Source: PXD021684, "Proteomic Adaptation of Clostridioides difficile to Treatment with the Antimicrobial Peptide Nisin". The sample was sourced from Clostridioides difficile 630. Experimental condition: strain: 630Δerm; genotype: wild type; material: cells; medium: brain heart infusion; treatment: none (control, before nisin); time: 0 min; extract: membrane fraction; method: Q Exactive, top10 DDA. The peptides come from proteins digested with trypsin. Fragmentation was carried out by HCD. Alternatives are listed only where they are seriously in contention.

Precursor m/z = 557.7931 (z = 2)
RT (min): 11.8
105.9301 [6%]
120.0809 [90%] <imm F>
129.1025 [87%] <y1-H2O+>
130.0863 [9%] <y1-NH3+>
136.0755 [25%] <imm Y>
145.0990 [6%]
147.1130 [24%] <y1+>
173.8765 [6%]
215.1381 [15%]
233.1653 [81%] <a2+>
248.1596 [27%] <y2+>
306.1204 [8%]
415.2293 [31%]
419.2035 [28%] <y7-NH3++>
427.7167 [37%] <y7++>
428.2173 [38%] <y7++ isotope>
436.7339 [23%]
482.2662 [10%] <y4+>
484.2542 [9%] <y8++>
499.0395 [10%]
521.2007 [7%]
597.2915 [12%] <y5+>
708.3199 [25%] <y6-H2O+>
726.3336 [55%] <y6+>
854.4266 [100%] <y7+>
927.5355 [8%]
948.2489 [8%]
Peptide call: FIKEDAYTK, secure
Modified residues: none | Formula: C52H79N11O16 | Monoisotopic mass: 1113.5706 Da | Mass error: +0.9 ppm | Intensity explained: 84% | Backbone bonds with an ion: 7 of 8 | Source protein: Probable membrane transporter protein (CD630_32360, Q17ZY0) | Residues: 230-238 | Precursor neutral mass: 1113.572 Da | Residues whose order the peaks leave open: A6-Y7